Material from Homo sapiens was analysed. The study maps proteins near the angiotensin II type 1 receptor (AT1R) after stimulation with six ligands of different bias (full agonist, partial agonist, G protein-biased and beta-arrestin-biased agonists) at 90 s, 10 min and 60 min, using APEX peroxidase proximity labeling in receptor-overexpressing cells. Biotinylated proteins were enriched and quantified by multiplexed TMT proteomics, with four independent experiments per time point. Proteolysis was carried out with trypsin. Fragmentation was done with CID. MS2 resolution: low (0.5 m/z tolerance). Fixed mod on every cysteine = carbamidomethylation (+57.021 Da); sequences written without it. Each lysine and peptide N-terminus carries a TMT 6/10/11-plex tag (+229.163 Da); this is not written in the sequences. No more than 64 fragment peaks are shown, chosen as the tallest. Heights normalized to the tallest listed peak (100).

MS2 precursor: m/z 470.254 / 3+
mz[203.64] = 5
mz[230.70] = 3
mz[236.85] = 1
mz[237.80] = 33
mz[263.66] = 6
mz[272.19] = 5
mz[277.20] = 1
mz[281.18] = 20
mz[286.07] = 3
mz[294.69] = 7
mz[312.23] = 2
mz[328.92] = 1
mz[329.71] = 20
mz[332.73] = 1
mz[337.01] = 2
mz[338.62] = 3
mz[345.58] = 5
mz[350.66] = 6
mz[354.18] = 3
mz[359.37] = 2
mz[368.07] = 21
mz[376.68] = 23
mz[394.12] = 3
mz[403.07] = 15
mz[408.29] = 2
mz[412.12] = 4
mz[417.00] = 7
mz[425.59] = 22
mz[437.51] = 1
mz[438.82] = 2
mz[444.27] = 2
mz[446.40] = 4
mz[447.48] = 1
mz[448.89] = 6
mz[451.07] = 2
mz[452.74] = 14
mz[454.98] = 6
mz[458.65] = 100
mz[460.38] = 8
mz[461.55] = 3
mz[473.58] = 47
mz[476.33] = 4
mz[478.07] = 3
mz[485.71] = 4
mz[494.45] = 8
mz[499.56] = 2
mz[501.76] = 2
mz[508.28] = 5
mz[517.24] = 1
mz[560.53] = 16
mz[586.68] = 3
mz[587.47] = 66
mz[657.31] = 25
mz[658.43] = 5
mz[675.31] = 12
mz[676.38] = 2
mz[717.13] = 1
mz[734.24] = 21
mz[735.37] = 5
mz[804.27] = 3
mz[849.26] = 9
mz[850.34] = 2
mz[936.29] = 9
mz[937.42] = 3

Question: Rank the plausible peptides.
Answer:
* DNQFDSPK: 99%

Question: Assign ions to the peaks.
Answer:
* 473.58 = y2
* 560.53 = y3
* 281.18 = y3^2
* 675.31 = y4
* 587.47 = b3
* 734.24 = b4
* 368.07 = b4^2
* 849.26 = b5
* 425.59 = b5^2
* 936.29 = b6
* 403.07 = y5-H2O^2 or y5-NH3^2
* 676.38 = y4 isotope
* 735.37 = b4 isotope
* 850.34 = b5 isotope
* 937.42 = b6 isotope

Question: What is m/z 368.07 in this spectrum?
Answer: m/z 368.07: b4^2, the first 4 residues (DNQF), charge 2+.

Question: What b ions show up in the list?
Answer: b3, b4, b5 and b6.

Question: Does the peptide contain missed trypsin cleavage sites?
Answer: None.